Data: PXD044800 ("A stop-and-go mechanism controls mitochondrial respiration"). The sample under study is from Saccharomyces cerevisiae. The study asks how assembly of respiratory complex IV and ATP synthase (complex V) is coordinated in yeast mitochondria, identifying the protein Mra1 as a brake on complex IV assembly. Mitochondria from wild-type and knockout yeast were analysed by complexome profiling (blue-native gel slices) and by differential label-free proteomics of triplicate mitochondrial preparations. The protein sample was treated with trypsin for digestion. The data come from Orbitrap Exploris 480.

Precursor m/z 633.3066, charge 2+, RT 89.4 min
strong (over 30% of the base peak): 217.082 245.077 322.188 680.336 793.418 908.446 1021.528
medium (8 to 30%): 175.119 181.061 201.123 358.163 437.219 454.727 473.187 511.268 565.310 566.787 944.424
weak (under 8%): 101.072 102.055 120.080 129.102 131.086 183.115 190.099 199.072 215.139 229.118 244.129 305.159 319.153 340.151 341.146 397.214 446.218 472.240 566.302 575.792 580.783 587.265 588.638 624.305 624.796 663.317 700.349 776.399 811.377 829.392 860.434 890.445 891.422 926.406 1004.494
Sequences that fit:
1) DELDIDKDFR (confidence 0.99)
Mods: none; Molecular formula: C54H84N14O21; Theoretical neutral mass: 1264.5935 Da; Mass error: +4.0 ppm; Explained intensity: 91%; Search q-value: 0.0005; Taxon: Saccharomyces cerevisiae; Peptide ends: one end was not made by the enzyme; Residues whose order the peaks leave open: none
Identified fragments: 175.119 -> y1 | 322.188 -> y2 | 437.219 -> y3 | 565.310 -> y4 | 680.336 -> y5 | 793.418 -> y6 | 397.214 -> y6 2+ | 908.446 -> y7 | 454.727 -> y7 2+ | 1021.528 -> y8 | 511.268 -> y8 2+ | 575.792 -> y9 2+ | 245.077 -> b2 | 358.163 -> b3 | 473.187 -> b4 | 829.392 -> b7 | 944.424 -> b8 | 305.159 -> y2-NH3 | 776.399 -> y6-NH3 | 890.445 -> y7-H2O | 891.422 -> y7-NH3 | 446.218 -> y7-NH3 2+ | 1004.494 -> y8-NH3 | 566.787 -> y9-H2O 2+ | 340.151 -> b3-H2O | 811.377 -> b7-H2O | 926.406 -> b8-H2O | 217.082 -> a2 | 624.305 -> precursor-H2O 2+ | 624.796 -> precursor-NH3 2+ | 201.123 -> internal LD-CO | 229.118 -> internal LD | 244.129 -> internal DK | 472.240 -> internal DIDK | 102.055 -> imm. E | 120.080 -> imm. F